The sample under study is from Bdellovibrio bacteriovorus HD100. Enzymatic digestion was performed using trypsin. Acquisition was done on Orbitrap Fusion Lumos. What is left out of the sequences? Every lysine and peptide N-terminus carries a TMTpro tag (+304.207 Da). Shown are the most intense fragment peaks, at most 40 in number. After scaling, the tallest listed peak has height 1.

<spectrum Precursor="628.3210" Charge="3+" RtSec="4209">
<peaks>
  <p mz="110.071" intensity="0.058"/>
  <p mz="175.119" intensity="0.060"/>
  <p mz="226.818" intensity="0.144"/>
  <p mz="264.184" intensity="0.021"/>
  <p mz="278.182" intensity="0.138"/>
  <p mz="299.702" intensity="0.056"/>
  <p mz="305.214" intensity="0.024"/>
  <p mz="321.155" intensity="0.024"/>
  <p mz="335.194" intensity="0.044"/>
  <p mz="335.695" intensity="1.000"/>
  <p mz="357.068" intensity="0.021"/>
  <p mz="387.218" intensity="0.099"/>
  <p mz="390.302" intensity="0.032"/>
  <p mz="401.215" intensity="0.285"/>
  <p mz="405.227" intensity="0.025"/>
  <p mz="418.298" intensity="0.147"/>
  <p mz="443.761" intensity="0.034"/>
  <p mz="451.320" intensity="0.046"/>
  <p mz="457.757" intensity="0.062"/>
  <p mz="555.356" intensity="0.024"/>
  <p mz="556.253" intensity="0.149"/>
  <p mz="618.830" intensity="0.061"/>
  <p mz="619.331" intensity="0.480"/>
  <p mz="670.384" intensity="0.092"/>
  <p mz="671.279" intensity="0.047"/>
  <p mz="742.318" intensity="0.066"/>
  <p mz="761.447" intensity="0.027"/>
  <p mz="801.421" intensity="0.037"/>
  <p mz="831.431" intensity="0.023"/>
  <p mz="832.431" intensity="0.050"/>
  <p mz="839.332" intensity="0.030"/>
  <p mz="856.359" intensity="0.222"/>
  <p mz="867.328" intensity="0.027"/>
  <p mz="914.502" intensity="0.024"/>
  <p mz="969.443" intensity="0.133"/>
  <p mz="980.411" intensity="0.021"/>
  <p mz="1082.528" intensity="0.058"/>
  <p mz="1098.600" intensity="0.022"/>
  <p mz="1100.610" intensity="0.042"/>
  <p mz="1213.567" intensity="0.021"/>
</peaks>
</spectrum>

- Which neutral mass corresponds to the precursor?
  That works out to 1881.941 Da: (m/z − 1.00728) × 3.

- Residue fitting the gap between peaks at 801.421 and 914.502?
  Gap of 113.081 observed, consistent with residue mass 113.084 for leucine or isoleucine (L/I).

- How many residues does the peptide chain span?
  Number of residues: 13.

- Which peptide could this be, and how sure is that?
  IHDMLINADSMYR
Posterior probability: 99%
Other possibilities: none found

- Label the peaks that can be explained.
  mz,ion
110.071,imm. H
175.119,y1
278.182,b2(2+)
305.214,cleaved tag
321.155,y2-NH3
335.695,b3(2+)
390.302,a1
401.215,b4(2+)
418.298,b1
457.757,b5(2+)
555.356,b2
556.253,y4
670.384,b3
671.279,y5
742.318,y6
801.421,b4
839.332,y7-NH3
856.359,y7
914.502,b5
969.443,y8
1082.528,y9
1213.567,y10